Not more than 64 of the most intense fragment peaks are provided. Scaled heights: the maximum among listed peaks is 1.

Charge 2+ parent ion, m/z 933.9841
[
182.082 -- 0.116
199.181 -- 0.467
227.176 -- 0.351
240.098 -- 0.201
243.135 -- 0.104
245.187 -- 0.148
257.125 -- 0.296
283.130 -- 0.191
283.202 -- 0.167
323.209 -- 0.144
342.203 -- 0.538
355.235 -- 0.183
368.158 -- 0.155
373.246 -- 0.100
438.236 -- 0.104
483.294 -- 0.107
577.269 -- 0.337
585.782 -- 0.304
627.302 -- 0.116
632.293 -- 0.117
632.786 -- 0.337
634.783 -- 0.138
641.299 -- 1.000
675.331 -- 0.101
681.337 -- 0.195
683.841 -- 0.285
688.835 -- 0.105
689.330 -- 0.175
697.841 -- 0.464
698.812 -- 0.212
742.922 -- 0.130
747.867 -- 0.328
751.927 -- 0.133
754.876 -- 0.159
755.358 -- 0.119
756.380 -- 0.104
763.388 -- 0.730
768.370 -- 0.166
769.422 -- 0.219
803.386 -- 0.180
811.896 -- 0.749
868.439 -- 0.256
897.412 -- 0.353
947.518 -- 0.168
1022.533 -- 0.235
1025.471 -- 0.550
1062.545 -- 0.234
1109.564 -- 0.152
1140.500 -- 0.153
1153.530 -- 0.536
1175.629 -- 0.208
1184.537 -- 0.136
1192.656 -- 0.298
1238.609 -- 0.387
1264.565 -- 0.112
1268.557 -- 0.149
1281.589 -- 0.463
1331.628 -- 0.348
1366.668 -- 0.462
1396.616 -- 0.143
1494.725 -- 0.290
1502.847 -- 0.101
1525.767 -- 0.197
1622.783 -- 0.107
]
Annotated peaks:
ion	m/z
a2	199.181
b2	227.176
y2	245.187
int. PPK	323.209
b3	342.203
y3-H2O	355.235
y3	373.246
int. DPPK	438.236
y4-H2O	483.294
int. PPKDGW	681.337
b12 2+	683.841
b13 2+	747.867
y13-NH3 2+	754.876
y13 2+	763.388
b14-NH3 2+	803.386
b14 2+	811.896
b15 2+	868.439
b9	1022.533
b10	1109.564
b11	1238.609
b12	1366.668
b13	1494.725
y13	1525.767
b14	1622.783
Ranking:
1. LLDPPKDGWSEQQQIL, probability 0.99
Mods: none | Formula: C84H131N21O27 | Calculated monoisotopic mass: 1865.9523 Da | Backbone bonds with an ion: 9 of 15

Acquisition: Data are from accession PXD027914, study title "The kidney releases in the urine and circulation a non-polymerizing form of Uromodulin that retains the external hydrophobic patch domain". Species of origin: Homo sapiens. Sample details: method: Orbitrap Fusion Lumos, chymotrypsin digest, EThcD. Protease for the digest: chymotrypsin. MS2 fragmentation method: HCD.